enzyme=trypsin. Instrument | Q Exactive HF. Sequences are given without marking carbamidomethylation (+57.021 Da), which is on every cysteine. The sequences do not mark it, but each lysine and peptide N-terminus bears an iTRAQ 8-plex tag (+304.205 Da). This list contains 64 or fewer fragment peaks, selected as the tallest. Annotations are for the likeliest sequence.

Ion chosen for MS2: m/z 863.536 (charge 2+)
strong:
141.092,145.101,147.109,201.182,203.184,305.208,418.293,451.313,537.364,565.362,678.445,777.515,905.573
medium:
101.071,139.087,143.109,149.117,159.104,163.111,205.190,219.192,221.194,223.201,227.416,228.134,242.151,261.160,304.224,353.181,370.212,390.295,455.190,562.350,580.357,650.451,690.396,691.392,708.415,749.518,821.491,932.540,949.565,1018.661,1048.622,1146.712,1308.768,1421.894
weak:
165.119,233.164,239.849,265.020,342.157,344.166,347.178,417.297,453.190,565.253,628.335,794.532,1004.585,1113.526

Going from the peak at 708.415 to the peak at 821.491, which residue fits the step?
The step is 113.076; leucine or isoleucine (L/I) has residue mass 113.084 and matches it.

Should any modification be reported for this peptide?
No modifications to list.

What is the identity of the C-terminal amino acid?
K, that is, lysine.

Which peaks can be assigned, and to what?
ion	m/z
y1 +K	451.313
y2 +E	580.357
y3 +Q	708.415
y4 +L	821.491
y5 +Q	949.565
y6 +V	1048.622
y8 +FL	1308.768
b1 +L	418.293
b2 +F	565.362
b3 +L	678.445
b4 +V	777.515
b5 +Q	905.573
b6 +L	1018.661
b7 +Q	1146.712
y2-H2O	562.350
y3-H2O	690.396
y3-NH3	691.392
y5-NH3	932.540
a1	390.295
a2	537.364
a3	650.451
a4	749.518
VQ internal	228.134
FL-CO internal	233.164
FL internal	261.160
imm(Q)	101.071

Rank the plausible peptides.
LFLVQLQEK - very high, 99%

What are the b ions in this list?
b1, b2, b3, b4, b5, b6 and b7.

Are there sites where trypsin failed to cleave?
Zero.